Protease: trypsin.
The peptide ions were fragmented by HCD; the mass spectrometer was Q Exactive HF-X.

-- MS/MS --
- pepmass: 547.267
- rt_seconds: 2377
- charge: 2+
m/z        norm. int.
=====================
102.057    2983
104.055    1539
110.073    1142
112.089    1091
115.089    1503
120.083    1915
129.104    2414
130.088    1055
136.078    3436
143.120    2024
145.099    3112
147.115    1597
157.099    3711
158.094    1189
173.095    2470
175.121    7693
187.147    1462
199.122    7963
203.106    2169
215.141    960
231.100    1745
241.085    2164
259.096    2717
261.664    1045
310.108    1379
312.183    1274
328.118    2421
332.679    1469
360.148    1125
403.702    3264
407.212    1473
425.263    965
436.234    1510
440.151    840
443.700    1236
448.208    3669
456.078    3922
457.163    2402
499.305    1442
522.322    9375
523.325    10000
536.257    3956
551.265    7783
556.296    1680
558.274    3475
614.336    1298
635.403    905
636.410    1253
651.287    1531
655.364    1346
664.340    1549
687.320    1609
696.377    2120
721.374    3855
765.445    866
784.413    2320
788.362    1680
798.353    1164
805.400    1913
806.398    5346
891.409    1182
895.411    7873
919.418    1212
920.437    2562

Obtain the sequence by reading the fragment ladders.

The 2+ precursor ion, m/z 547.267, has neutral mass 1092.519 Da.

y ions in order from the C-terminus, measured from water plus a proton (19.018):
y1 175.121: +156.103 = R
y3 407.212: +232.091 = a gap, perhaps M + T
y4 536.257: +129.045 = E
y5 651.287: +115.030 = D
y6 798.353: +147.066 = F
y7 895.411: +97.058 = P
Step from the final y ion to the whole peptide (MH+): 198.12 = a gap, perhaps P + T

b series from the N-terminal end, starting value H+ (1.007):
b? 199.122: +198.115 = a gap, perhaps P + T
b? 558.274: +359.152 = a gap that this step does not resolve
b? 687.320: +129.046 = E
b? 788.362: +101.042 = T
b? 919.418: +131.056 = M
From the last b ion up to MH+ less water: 156.10 = R

Combined: <198.115>PFDETMR. These steps give only the mass of each gap.

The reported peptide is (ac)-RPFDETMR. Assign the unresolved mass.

(ac)-R accounts for the 198.115 gap (calc. 198.112).
Total: 1092.502 Da calculated, 1092.519 Da from the precursor.

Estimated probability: 0.99
Ions assigned: 102.057: imm(E), 104.055: imm(M), 112.089: imm(R-NH3), 120.083: imm(F), 158.094: y1-NH3, 175.121: y1, 199.122: b1, 407.212: y3, 448.208: y7²⁺, 536.257: y4, 558.274: b4, 651.287: y5, 687.320: b5, 788.362: b6, 798.353: y6, 891.409: a7, 895.411: y7, 919.418: b7